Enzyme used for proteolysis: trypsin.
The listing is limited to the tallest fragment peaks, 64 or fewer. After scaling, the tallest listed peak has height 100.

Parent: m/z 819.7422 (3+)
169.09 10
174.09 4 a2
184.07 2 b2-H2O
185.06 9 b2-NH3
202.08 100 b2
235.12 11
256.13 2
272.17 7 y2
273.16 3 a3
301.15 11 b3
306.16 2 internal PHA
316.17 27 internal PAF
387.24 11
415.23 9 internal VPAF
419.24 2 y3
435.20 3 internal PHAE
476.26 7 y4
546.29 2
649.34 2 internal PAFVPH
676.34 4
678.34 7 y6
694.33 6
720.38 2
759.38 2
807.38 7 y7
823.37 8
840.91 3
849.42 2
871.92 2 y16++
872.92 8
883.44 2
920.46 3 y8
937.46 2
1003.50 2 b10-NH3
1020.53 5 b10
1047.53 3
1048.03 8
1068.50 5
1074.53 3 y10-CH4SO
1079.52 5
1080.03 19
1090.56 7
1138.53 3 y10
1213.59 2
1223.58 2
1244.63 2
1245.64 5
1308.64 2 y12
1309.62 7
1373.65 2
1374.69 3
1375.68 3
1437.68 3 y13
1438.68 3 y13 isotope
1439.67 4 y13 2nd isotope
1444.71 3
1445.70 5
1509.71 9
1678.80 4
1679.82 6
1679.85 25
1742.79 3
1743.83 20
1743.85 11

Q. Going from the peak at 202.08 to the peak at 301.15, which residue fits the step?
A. The difference is 99.07, which corresponds to valine (V), residue mass 99.07.

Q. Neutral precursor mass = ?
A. Mass (neutral) 2456.205 Da, computed as (m/z − 1.00728) × 3.

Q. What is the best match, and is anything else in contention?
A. SNVPAFVPHAEGLAM[Oxidation]LEAMGFPR, 95%

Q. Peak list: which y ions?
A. y2, y3, y4, y6, y7, y8, y10, y12, y13 and y16.

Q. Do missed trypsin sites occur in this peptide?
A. Zero.

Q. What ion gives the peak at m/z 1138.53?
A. Assignment for m/z 1138.53: y10, i.e. the last 10 residues (AMLEAMGFPR), charge 1+.